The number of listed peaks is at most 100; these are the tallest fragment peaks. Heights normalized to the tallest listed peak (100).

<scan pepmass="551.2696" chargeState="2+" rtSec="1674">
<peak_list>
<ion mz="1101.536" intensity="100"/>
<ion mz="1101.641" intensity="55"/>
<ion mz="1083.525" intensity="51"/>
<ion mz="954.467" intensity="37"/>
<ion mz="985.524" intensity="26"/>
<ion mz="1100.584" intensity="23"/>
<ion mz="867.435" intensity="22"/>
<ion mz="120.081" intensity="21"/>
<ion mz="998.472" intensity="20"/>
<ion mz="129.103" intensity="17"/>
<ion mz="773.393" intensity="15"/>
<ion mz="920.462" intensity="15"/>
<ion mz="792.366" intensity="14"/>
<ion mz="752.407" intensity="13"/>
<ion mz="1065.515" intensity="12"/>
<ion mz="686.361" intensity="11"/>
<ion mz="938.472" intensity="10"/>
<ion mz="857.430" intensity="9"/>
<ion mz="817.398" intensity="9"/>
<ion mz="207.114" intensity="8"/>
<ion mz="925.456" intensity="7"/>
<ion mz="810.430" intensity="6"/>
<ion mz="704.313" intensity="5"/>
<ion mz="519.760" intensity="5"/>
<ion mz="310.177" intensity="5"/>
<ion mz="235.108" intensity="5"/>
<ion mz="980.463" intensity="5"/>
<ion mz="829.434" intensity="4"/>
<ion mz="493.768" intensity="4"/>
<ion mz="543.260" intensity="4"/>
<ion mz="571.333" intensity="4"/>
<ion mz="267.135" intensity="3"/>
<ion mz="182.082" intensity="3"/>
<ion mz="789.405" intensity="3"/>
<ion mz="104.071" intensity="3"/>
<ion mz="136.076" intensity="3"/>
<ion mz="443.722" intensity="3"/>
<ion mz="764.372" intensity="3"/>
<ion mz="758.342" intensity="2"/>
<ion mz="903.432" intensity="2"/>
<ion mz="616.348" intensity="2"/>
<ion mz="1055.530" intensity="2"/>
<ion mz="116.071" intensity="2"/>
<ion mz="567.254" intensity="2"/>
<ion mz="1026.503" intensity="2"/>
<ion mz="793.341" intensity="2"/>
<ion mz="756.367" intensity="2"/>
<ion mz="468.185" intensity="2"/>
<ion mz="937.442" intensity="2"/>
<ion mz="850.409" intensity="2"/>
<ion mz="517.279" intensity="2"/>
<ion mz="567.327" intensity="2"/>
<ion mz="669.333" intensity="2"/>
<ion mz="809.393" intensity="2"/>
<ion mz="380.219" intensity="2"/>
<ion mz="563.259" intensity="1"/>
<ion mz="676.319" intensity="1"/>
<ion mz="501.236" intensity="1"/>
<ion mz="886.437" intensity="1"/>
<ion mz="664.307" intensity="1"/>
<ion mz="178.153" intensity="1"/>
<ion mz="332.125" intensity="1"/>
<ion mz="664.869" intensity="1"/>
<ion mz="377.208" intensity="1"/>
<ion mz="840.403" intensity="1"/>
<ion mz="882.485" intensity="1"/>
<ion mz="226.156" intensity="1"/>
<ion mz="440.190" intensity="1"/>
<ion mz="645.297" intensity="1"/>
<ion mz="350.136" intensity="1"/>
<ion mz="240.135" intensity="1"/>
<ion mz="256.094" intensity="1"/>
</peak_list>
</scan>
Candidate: FSDGRTQKY (very high)
Mods: none | Monoisotopic mass: 1100.5251 Da | Mass error: -0.4 ppm | Backbone bonds with an ion: 7 of 8 | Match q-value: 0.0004 | Protein: BCLAF1 and THRAP3 family member 3 (BCLAF3, A2AJT9) | Residues whose order the peaks leave open: G4-R5
What each peak is:
120.081  immonium F
136.076  immonium Y
182.082  y1
207.114  a2
235.108  b2
310.177  y2
332.125  b3-H2O
350.136  b3
563.259  b5
664.307  b6
752.407  y6
764.372  a7
792.366  b7
850.409  y7-NH3
867.435  y7
903.432  b8-NH3
920.462  b8
937.442  y8-NH3
954.467  y8
1101.536  p

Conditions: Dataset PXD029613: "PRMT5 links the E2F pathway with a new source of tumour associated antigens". The sample was obtained from Homo sapiens. HLA class I complexes immunoprecipitated with W6/32 antibody, eluted with acetic acid, peptides separated on ProSwift RP-1S into two pooled fractions (even/odd), label-free, Orbitrap Fusion Lumos. Was there a digestion step? No, the peptides were measured without protease treatment. The instrument was Orbitrap Fusion Lumos.